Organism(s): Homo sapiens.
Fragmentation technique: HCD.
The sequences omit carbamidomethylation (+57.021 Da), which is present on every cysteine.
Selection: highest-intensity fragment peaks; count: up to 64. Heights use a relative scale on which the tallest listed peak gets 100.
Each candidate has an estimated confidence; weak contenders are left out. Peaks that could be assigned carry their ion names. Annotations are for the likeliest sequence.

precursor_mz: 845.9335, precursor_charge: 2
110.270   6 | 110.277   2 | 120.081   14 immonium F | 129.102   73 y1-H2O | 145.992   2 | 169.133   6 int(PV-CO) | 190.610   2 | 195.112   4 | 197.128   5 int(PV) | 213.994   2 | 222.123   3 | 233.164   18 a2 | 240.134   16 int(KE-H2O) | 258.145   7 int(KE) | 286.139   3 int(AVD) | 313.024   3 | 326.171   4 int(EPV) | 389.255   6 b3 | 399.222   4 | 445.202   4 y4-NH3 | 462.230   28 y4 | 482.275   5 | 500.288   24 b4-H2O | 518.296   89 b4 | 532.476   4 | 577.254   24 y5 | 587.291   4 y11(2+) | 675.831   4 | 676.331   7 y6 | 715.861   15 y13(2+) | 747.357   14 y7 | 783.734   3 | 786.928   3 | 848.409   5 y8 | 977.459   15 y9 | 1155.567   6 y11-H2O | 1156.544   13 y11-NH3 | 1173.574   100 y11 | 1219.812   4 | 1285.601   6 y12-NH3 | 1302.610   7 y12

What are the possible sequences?
FLKEPVETAVDNNSK
Match probability: 99%

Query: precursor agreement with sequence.
With a calculated m/z of 845.9360, the error comes to -2.9 ppm.

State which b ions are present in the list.
b3 and b4.